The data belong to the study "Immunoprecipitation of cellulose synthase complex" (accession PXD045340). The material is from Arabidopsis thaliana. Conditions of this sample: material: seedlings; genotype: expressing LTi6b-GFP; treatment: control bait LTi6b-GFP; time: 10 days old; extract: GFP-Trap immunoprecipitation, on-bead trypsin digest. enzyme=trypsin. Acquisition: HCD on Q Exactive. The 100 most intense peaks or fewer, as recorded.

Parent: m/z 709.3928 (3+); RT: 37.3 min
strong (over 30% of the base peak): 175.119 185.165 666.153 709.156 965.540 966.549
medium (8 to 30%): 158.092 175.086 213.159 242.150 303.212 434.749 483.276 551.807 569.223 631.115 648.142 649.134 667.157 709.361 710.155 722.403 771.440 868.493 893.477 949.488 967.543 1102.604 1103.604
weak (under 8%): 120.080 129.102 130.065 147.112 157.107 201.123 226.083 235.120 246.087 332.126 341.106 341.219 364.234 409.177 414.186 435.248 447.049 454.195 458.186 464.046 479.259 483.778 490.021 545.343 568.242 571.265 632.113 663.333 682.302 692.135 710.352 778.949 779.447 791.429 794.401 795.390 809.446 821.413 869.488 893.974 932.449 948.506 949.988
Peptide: VLQNDIDLLHPPPELEKR - secure, 99%
Modified residues: none; Precursor error: +1.6 ppm; Cleavages seen: 11 of 17; Protein: Small ribosomal subunit protein eS27w (RPS27D, Q8L953); Residues: 2-19; Organism: Arabidopsis thaliana; Measured neutral mass: 2125.157 Da
Annotated peaks:
- 175.119: y(1)
- 303.212: y(2)
- 545.343: y(4)
- 771.440: y(6)
- 868.493: y(7)
- 434.749: y(7)++
- 965.540: y(8)
- 483.276: y(8)++
- 1102.604: y(9)
- 551.807: y(9)++
- 722.403: y(12)++
- 778.949: y(13)++
- 893.477: y(15)++
- 213.159: b(2)
- 341.219: b(3)
- 791.429: b(14)++
- 157.107: y(1)-H2O
- 158.092: y(1)-NH3
- 948.506: y(8)-NH3
- 185.165: a(2)
- 235.120: internal-HP
- 242.150: internal-LQ
- 364.234: internal-LLH
- 458.186: internal-NDID
- 479.259: internal-DLLH
- 663.333: internal-PPPELE
- 435.248: y(7)++ isotope
- 483.778: y(8)++ isotope
- 779.447: y(13)++ isotope
- 893.974: y(15)++ isotope
- 966.549: y(8) isotope
- 1103.604: y(9) isotope